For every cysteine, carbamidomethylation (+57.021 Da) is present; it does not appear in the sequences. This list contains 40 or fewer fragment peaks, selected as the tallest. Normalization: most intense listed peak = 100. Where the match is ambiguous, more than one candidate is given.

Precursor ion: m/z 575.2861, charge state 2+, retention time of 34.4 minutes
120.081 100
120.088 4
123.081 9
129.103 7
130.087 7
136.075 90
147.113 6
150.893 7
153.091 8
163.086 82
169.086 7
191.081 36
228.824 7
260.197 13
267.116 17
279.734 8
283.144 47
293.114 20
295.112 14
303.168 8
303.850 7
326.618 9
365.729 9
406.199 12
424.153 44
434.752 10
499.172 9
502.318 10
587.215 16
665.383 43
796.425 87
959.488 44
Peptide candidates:
1) [Carbamyl]-FYMYEILK (uncertain, 50%)
2) [Carbamyl]-FYMYELLK (uncertain, 50%)
Leucine and isoleucine cannot be told apart here.
Precursor neutral mass: 1148.558 Da
Assignments (top candidate): 120.081 is F immonium | 129.103 is y1-H2O | 130.087 is y1-NH3 | 136.075 is Y immonium | 147.113 is y1 | 163.086 is a1 | 191.081 is b1 | 260.197 is y2 | 267.116 is internal-YM-CO | 293.114 is internal-YE | 295.112 is internal-YM | 406.199 is internal-YEI | 424.153 is internal-MYE | 502.318 is y4 | 587.215 is internal-YMYE | 665.383 is y5 | 796.425 is y6 | 959.488 is y7

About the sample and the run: Sample: Homo sapiens. Sample conditions: run type: fraction series; strain: HEK293; material: cells; fraction: 05. The enzyme used for digestion was trypsin. The spectra were recorded with HCD fragmentation.